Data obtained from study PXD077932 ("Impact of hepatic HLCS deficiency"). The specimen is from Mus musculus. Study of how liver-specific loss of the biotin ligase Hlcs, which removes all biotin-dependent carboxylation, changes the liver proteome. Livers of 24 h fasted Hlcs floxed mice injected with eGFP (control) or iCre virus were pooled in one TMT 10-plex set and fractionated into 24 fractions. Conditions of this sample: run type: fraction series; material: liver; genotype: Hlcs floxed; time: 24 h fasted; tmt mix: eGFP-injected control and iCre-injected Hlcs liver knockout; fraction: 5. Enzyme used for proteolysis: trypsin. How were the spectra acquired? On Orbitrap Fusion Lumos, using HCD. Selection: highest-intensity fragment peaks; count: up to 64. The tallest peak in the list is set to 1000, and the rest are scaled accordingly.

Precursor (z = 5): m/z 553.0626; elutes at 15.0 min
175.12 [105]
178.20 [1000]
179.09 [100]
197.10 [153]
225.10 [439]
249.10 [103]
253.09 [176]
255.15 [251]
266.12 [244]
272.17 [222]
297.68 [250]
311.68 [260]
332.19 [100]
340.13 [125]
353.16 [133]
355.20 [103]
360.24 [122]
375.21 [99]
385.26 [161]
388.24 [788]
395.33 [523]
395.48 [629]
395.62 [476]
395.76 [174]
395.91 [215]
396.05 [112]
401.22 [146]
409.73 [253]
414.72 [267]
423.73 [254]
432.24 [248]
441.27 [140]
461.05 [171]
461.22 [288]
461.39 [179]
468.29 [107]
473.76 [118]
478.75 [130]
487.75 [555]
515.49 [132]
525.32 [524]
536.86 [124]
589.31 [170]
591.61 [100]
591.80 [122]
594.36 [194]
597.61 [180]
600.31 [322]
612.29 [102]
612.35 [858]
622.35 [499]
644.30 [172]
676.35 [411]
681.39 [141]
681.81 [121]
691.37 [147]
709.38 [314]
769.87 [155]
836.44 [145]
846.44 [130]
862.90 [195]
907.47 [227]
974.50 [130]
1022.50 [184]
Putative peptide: [TMT6plex]-GTPHSHQPQHSDHDASHSGM[Oxidation]LPR
P(correct): 99%
Mods: a TMT 6/10/11-plex tag on the N-terminus and oxidation on M20
Molecular formula: C111[13C]4H174N39[15N]O38S
Calculated mass: 2760.2738 Da
Precursor error: +1.0 ppm
Matched intensity: 54%
Bonds covered: 13 of 22
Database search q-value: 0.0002
Protein: Glutaminase liver isoform, mitochondrial (Gls2, Q571F8)
Species: Mus musculus
Observed mass: 2760.277 Da
Residues the ladder does not order: G1-T2, P3-H4, P8-Q9, H10-D12, H13-D14, A15-H17, G19-M20
Peak annotations: 175.12 (y1); 255.15 (y2-NH3); 272.17 (y2); 311.68 (b4++); 340.13 (internal-HSD); 353.16 (internal-SHQ); 355.20 (b5++); 360.24 (a2); 385.26 (y3); 388.24 (b2); 414.72 (b6-H2O++); 423.73 (b6++); 468.29 (y4-CH4SO); 478.75 (b7-H2O++); 487.75 (b7++); 525.32 (y5-CH4SO); 589.31 (y5); 594.36 (a4); 597.61 (b14+++); 600.31 (b9++); 612.29 (y11++); 612.35 (y6-CH4SO); 622.35 (b4); 676.35 (y6); 681.39 (a5); 691.37 (b5-H2O); 709.38 (b5); 769.87 (b12++); 836.44 (y8-CH4SO); 846.44 (b6); 907.47 (y9-CH4SO); 974.50 (b7); 1022.50 (y10-CH4SO)